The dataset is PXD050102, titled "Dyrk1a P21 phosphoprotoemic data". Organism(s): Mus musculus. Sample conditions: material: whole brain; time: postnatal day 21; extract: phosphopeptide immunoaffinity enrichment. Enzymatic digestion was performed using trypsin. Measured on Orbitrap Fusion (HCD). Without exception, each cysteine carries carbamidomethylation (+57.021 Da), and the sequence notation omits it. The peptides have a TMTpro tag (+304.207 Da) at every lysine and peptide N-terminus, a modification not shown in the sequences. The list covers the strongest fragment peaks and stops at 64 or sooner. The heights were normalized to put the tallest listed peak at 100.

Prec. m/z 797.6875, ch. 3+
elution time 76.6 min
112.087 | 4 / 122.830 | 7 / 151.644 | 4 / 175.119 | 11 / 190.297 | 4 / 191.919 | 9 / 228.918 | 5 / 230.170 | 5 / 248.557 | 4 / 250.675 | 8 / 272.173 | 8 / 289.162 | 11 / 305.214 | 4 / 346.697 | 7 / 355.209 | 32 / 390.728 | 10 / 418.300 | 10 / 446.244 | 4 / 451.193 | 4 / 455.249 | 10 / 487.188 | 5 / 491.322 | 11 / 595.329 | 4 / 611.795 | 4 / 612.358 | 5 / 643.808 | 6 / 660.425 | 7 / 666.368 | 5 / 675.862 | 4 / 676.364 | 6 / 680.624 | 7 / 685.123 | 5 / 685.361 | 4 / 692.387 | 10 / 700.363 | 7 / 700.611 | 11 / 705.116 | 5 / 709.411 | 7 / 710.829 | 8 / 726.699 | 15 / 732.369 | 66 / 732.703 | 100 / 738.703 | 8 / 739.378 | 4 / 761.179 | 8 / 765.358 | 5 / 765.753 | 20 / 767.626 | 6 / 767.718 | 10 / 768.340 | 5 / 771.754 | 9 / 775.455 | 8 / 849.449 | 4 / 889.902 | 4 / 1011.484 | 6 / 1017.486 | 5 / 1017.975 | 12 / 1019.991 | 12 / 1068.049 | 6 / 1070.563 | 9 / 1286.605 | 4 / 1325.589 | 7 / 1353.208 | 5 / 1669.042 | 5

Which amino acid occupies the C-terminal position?
Arginine, i.e. R.

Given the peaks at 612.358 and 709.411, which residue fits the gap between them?
The difference is 97.053, which corresponds to proline (P), residue mass 97.053.

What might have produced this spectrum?
1. LLEDS(ph)ES(ph)EDEAPPSRPR 99%

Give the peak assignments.
112.087 (immonium R-NH3); 175.119 (y1); 272.173 (y2); 305.214 (intact tag); 346.697 (y6-NH3 2+); 355.209 (y6 2+); 390.728 (y7 2+); 418.300 (b1); 446.244 (y8-H2O 2+); 455.249 (y8 2+); 595.329 (y5-NH3); 611.795 (y11-H3PO4 2+); 612.358 (y5); 660.425 (b3); 692.387 (y6-NH3); 709.411 (y6); 775.455 (b4)

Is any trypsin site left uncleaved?
No.

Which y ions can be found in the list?
y1, y2, y5, y6, y7 and y8.